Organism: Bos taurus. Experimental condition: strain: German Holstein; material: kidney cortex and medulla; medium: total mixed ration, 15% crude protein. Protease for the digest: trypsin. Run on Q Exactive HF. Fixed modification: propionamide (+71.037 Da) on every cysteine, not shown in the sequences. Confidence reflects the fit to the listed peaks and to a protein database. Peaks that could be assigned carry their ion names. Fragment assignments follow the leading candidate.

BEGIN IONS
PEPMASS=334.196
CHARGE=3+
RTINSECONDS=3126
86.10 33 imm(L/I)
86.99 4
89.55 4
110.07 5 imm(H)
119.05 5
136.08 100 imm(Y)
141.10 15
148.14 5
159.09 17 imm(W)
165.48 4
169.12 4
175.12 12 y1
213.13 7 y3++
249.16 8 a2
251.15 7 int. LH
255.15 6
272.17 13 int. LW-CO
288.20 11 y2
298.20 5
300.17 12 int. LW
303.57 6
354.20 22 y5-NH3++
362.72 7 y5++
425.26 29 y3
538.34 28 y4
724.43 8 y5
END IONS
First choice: YLWLHLR (prob. 99%)
PTMs: none; Theoretical neutral mass: 999.5654 Da; Bonds covered: 5 of 6; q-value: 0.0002; Protein match: Glutamyl aminopeptidase (ENPEP, Q32LQ0); Location: 133-139; Protein's organism: Bos taurus